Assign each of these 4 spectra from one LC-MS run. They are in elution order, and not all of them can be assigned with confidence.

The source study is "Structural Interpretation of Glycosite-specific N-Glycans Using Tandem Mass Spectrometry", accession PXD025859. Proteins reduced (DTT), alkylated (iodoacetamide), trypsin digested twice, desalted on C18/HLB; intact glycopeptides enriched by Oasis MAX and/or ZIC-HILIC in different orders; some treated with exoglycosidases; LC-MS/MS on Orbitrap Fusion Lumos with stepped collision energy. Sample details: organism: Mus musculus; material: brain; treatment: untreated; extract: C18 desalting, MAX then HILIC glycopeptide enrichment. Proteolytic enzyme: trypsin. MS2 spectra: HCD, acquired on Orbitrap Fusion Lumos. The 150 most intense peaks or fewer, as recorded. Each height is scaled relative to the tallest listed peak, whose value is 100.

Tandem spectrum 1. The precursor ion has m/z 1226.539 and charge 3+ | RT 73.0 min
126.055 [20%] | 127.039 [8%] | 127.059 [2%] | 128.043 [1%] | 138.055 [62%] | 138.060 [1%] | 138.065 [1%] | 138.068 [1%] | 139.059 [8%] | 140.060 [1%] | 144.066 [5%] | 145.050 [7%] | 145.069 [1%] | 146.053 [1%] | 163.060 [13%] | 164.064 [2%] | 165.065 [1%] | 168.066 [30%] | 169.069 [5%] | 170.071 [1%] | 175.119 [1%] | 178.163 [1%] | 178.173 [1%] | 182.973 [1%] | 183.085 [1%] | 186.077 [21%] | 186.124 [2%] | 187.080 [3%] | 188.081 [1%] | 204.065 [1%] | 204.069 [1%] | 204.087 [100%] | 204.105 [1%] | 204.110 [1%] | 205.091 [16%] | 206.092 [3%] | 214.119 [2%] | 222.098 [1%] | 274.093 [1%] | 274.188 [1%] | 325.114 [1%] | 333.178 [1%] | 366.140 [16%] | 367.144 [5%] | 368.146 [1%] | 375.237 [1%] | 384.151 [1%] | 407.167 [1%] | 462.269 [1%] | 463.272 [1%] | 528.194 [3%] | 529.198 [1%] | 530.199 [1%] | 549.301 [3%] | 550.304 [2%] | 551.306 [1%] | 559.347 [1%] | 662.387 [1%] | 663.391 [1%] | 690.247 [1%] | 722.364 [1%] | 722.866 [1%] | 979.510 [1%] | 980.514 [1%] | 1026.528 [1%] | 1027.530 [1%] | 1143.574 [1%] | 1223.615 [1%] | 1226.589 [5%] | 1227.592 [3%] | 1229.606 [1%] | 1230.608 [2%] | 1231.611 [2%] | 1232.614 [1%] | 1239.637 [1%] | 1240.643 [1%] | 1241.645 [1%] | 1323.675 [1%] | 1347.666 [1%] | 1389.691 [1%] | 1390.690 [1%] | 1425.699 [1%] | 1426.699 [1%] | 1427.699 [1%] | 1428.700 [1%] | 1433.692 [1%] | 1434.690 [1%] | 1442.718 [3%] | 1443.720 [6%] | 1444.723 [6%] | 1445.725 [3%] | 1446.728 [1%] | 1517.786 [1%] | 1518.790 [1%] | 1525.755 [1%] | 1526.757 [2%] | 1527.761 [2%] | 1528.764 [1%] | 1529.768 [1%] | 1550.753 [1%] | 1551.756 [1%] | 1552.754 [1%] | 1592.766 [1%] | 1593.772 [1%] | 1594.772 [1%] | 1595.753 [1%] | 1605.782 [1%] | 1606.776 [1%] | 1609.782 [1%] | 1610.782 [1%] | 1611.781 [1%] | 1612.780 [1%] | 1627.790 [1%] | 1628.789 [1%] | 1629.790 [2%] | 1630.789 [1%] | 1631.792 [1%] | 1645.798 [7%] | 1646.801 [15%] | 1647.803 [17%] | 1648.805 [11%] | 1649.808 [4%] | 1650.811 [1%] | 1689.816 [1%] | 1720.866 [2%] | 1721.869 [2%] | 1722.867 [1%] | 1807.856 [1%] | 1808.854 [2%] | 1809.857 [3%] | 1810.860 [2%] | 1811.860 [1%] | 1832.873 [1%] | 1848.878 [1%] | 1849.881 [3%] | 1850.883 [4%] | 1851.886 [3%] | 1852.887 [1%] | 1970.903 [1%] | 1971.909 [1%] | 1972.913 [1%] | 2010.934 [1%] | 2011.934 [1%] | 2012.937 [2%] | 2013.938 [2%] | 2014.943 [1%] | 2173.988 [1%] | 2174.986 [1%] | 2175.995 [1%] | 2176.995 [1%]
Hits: not identified
Neutral mass: 3676.595 Da

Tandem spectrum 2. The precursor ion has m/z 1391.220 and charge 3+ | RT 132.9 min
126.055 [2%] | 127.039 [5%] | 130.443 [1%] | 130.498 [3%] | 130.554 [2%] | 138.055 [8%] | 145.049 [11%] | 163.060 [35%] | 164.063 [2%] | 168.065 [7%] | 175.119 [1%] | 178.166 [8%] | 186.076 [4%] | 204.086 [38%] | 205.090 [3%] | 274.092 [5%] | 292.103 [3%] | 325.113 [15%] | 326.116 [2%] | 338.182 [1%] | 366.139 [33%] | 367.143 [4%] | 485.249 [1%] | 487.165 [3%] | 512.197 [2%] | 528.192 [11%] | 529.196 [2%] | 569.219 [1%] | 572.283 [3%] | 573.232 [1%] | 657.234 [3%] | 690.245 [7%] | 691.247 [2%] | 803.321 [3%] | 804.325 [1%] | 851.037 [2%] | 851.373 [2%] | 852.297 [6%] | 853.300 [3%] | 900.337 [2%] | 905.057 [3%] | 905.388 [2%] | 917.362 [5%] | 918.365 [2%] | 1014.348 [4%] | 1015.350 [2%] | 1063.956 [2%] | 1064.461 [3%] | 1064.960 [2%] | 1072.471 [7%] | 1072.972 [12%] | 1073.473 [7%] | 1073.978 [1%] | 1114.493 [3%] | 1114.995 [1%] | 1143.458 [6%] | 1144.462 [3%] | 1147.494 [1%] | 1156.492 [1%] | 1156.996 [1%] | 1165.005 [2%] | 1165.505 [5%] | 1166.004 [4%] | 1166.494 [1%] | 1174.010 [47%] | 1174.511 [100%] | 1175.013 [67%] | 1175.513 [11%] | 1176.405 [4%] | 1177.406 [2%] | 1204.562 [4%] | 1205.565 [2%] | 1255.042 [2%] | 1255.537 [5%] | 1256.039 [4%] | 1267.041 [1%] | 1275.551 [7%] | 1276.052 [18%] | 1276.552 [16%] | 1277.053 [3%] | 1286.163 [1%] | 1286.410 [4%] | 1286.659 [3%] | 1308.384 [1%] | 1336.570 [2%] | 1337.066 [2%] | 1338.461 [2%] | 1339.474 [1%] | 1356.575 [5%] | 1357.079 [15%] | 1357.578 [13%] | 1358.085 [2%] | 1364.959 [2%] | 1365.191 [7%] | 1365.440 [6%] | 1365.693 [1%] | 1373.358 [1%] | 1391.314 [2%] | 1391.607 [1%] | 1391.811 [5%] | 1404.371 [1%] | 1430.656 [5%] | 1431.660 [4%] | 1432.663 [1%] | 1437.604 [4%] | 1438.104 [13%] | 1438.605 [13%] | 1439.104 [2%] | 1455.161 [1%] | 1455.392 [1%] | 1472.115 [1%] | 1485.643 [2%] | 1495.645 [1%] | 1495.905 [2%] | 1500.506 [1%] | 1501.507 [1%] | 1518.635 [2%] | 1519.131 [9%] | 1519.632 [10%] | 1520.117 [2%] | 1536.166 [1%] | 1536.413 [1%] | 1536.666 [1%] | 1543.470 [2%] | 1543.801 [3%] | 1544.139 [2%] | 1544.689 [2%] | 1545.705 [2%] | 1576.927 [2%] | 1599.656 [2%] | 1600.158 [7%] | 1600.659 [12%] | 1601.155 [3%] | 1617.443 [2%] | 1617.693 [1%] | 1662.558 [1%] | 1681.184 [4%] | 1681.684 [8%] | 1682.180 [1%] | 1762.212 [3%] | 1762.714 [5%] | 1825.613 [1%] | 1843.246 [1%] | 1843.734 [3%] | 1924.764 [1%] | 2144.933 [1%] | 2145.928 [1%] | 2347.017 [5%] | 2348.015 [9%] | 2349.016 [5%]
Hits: {"AAEDWTENPEPFNASFYR plus an N-glycan near 2027 Da; its composition is open, taking the precursor as the M+1 isotope peak": "probable, 90%"}
Neutral mass: 4170.638 Da
Identified fragments:
- y_1, 175.12
- y_2, 338.18
- y_3, 485.25
- y_4, 572.28
- b_5, 573.23
- b_7, 803.32
- b_8, 917.36
- b_10, 1143.46
- b_8-NH3, 900.34
- ox HexNAc fragment, 138.06
- ox HexNAc-2H2O, 168.07
- ox HexNAc-H2O, 186.08
- ox HexNAc, 204.09
- ox HexHexNAc, 366.14
- ox Hex2HexNAc, 528.19
- Y0 2+, 1072.47
- Y1 2+, 1174.01
- Y2 2+, 1275.55
- Y3 2+, 1356.58
- Y4 2+, 1437.60
- Y5 2+, 1518.64
- Y1, 2347.02
- ox HexNAc M+1, 205.09
- ox HexHexNAc M+1, 367.14
- ox Hex2HexNAc M+1, 529.20
- b_7 M+1, 804.33
- b_8 M+1, 918.37
- Y0 2+ M+1, 1072.97
- Y0 2+ M+2, 1073.47
- Y0 2+ M+3, 1073.98
- b_10 M+1, 1144.46
- Y1 2+ M+1, 1174.51
- Y1 2+ M+2, 1175.01
- Y1 2+ M+3, 1175.51
- Y2 2+ M+1, 1276.05
- Y2 2+ M+2, 1276.55
- Y2 2+ M+3, 1277.05
- Y4 2+ M+1, 1438.10
- Y4 2+ M+2, 1438.61
- Y4 2+ M+3, 1439.10
- Y1 M+1, 2348.02
- Y1 M+2, 2349.02

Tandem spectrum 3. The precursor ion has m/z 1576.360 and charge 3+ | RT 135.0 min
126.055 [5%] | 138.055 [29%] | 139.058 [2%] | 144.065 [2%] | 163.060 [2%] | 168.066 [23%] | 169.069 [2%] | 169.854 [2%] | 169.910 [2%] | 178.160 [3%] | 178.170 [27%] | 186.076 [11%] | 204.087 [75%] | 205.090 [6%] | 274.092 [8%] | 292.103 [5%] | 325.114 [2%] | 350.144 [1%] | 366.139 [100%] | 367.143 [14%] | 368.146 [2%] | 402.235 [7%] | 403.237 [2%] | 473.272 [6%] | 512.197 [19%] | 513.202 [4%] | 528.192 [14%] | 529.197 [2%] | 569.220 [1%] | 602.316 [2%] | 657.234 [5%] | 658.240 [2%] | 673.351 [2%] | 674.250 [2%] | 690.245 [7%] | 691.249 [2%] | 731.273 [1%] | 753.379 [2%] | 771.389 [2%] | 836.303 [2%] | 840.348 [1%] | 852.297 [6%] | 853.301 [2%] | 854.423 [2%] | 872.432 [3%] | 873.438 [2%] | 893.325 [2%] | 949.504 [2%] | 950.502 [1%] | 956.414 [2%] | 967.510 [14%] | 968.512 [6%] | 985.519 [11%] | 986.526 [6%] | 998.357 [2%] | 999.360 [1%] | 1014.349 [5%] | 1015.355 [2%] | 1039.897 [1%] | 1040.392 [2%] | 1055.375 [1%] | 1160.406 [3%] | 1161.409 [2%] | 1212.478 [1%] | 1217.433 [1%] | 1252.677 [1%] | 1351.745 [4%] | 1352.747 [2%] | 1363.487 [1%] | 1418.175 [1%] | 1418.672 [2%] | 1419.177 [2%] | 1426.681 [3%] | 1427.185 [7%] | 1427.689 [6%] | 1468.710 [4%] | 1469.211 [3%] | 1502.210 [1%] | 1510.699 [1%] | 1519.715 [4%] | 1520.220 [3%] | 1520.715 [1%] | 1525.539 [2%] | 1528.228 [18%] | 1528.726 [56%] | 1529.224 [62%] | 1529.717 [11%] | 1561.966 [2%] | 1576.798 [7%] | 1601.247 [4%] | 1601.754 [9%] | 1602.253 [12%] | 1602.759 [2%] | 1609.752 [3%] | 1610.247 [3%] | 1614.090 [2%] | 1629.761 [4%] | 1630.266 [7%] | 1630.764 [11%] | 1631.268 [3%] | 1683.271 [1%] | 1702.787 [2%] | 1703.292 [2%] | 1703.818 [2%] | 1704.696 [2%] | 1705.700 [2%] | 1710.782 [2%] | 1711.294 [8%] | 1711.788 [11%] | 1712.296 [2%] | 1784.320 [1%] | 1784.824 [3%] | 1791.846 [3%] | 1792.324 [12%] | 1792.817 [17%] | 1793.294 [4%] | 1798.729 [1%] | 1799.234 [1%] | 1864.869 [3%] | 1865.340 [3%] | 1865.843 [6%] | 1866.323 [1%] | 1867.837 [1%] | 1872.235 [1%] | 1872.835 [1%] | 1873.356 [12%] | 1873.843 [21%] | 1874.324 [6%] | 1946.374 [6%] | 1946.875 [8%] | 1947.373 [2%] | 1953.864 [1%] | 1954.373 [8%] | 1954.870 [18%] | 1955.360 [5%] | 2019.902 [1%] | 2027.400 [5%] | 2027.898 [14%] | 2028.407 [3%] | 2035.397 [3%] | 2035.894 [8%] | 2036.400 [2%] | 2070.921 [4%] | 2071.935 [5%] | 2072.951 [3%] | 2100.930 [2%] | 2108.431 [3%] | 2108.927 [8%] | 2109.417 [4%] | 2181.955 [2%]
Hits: {"AEAVGETLTLPGLVSADNGTYTC[+57.0215]EAANK, glycosylated (about 1874 Da of glycan, composition uncertain), taking the precursor as the M+1 isotope peak": "probable, 90%"}
Neutral mass: 4726.058 Da
Identified fragments:
- y_8, 956.41
- y_18, 1867.84
- b_8, 771.39
- b_9, 872.43
- b_10, 985.52
- b_13, 1252.68
- b_14, 1351.75
- b_8-H2O, 753.38
- b_9-H2O, 854.42
- b_10-H2O, 967.51
- ox HexNAc fragment, 138.06
- ox HexNAc fragment, 144.07
- ox HexNAc-2H2O, 168.07
- ox HexNAc-H2O, 186.08
- ox HexNAc, 204.09
- ox HexHexNAc, 366.14
- ox HexHexNAcFuc, 512.20
- ox Hex2HexNAc, 528.19
- Y0 2+, 1426.68
- Y1 2+, 1528.23
- Y1+Fuc 2+, 1601.25
- Y2 2+, 1629.76
- Y2+Fuc 2+, 1702.79
- Y3 2+, 1710.78
- Y5 2+, 1872.84
- ox HexNAc fragment M+1, 139.06
- ox HexNAc-2H2O M+1, 169.07
- ox HexNAc M+1, 205.09
- ox HexHexNAc M+1, 367.14
- ox HexHexNAc M+2, 368.15
- ox HexHexNAcFuc M+1, 513.20
- ox Hex2HexNAc M+1, 529.20
- b_9 M+1, 873.44
- b_10-H2O M+1, 968.51
- b_10 M+1, 986.53
- b_14 M+1, 1352.75
- Y0 2+ M+1, 1427.19
- Y0 2+ M+2, 1427.69
- Y1 2+ M+1, 1528.73
- Y1 2+ M+2, 1529.22
- Y1 2+ M+3, 1529.72
- Y1+Fuc 2+ M+1, 1601.75
- Y1+Fuc 2+ M+2, 1602.25
- Y1+Fuc 2+ M+3, 1602.76
- Y2 2+ M+1, 1630.27
- Y2 2+ M+2, 1630.76
- Y2 2+ M+3, 1631.27
- Y2+Fuc 2+ M+1, 1703.29

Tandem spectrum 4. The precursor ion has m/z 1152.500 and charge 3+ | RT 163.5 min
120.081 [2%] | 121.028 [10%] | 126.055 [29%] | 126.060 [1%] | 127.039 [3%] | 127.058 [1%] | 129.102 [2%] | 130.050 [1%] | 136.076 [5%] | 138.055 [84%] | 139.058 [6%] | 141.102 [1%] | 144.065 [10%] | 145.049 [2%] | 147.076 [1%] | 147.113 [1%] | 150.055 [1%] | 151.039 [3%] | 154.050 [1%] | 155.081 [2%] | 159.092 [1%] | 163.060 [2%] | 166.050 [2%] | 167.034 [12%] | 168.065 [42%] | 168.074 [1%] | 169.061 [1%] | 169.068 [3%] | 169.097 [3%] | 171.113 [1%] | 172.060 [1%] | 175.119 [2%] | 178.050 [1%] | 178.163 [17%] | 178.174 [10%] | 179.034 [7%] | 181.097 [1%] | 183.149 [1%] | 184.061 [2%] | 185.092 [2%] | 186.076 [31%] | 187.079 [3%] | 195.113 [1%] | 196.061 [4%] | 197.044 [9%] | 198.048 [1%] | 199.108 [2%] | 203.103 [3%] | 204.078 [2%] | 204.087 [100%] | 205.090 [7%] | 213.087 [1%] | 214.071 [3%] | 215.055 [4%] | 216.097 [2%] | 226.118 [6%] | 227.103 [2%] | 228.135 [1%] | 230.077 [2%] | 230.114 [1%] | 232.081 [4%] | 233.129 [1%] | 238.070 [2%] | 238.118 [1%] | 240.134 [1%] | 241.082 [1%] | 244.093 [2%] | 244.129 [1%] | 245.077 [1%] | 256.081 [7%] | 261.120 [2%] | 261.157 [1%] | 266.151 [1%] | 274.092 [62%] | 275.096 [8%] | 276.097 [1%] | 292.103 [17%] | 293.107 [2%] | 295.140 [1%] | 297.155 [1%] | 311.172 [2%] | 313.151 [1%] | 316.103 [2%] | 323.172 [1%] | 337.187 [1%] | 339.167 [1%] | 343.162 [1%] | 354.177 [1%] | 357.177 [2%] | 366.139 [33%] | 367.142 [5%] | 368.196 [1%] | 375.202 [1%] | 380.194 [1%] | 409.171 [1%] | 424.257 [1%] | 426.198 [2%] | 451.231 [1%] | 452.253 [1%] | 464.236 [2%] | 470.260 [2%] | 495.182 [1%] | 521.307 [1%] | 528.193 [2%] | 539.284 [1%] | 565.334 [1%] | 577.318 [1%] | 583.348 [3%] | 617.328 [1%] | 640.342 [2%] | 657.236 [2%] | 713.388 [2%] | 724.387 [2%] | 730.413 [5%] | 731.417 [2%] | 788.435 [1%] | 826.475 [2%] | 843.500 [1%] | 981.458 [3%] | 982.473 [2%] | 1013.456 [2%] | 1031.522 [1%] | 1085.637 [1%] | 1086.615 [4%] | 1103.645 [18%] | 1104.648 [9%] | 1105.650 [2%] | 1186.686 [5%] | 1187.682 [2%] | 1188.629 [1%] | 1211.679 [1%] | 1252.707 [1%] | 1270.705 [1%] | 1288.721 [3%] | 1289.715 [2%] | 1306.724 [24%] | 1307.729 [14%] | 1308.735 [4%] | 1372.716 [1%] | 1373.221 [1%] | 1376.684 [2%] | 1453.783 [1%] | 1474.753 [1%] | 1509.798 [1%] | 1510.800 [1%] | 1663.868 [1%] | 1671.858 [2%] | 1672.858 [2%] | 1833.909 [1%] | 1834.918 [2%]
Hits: {"ELNILFLNK carrying about 2352 Da of N-glycan of unsettled composition": "probable, 90%"}
Neutral mass: 3454.478 Da
Identified fragments:
- y_2, 261.16
- y_4, 521.31
- b_3, 357.18
- b_4, 470.26
- b_5, 583.35
- b_6, 730.41
- b_7, 843.50
- y_1-H2O, 129.10
- y_2-NH3, 244.13
- b_3-H2O, 339.17
- b_5-H2O, 565.33
- b_6-NH3, 713.39
- b_7-NH3, 826.48
- ox HexNAc fragment, 138.06
- ox HexNAc fragment, 144.07
- ox HexNAc-2H2O, 168.07
- ox HexNAc-H2O, 186.08
- ox HexNAc, 204.09
- ox NeuAc-H2O, 274.09
- ox NeuAc, 292.10
- ox HexHexNAc, 366.14
- ox Hex2HexNAc, 528.19
- ox HexHexNAcNeuAc, 657.24
- Y0, 1103.65
- Y1, 1306.72
- Y3, 1671.86
- Y4, 1833.91
- LN internal, 228.14
- FLN internal, 375.20
- imm. F, 120.08
- ox HexNAc fragment M+1, 139.06
- ox HexNAc-2H2O M+1, 169.07
- ox HexNAc-H2O M+1, 187.08
- ox HexNAc M+1, 205.09
- ox NeuAc-H2O M+1, 275.10
- ox NeuAc-H2O M+2, 276.10
- ox NeuAc M+1, 293.11
- ox HexHexNAc M+1, 367.14
- b_6 M+1, 731.42
- Y0 M+1, 1104.65
- Y0 M+2, 1105.65
- Y1 M+1, 1307.73
- Y1 M+2, 1308.74
- Y3 M+1, 1672.86
- Y4 M+1, 1834.92